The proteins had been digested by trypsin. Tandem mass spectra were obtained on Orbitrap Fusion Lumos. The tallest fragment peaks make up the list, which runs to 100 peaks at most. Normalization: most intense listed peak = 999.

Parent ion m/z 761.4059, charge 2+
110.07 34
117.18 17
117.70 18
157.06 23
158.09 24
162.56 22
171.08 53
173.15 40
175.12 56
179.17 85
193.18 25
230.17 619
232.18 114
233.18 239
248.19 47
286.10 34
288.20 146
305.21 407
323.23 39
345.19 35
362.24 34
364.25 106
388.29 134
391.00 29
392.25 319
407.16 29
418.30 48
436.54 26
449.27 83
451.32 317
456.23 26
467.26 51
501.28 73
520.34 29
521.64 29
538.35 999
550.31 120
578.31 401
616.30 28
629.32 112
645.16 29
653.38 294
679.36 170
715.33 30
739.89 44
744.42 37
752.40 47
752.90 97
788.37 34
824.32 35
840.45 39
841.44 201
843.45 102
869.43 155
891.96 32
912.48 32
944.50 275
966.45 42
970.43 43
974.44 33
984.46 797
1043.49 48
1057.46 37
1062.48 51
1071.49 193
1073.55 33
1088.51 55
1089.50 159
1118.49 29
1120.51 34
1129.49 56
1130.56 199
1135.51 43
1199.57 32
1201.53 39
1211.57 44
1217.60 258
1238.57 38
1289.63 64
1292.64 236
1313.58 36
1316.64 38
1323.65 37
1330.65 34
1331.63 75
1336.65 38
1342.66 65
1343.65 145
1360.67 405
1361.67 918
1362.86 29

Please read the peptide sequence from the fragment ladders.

At charge 2+, a precursor m/z of 761.4059 gives a neutral mass of 1520.797 Da.

The y-ion series, read from the C-terminus, with a start of 19.018 (water plus a proton):
y1 451.32: +432.30 = K(+304.21)
y2 538.35: +87.03 = S
y3 653.38: +115.03 = D
y4 843.45: +190.07 = W(+3.99)
y5 944.50: +101.05 = T
y6 1073.55: +129.05 = E
y7 1130.56: +57.01 = G
Gap from the last y ion to MH+: 391.24 = S with the terminal +304.21

b ladder from the N-terminus, baseline proton = 1.007:
b1 392.25: +391.24 = S with the terminal +304.21
b2 449.27: +57.02 = G
b3 578.31: +129.04 = E
b4 679.36: +101.05 = T
b5 869.43: +190.07 = W(+3.99)
b6 984.46: +115.03 = D
b7 1071.49: +87.03 = S
Interval from the last b ion to the full peptide (MH+ less H2O): 432.30 = K(+304.21)

We match the spectrum to (tmtpro)-SGETW(kyn)DSK(tmtpro), calculated mass 1520.797 Da.

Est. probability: 90%
Peak identities: 305.21 (whole tag), 364.25 (a1), 392.25 (b1), 407.16 (int(TW(kyn)D)), 449.27 (b2), 451.32 (y1), 520.34 (y2-H2O), 538.35 (y2), 550.31 (a3), 578.31 (b3), 653.38 (y3), 679.36 (b4), 752.40 (precursor-H2O++), 841.44 (a5), 843.45 (y4), 869.43 (b5), 944.50 (y5), 966.45 (b6-H2O), 984.46 (b6), 1043.49 (a7), 1071.49 (b7), 1073.55 (y6), 1130.56 (y7)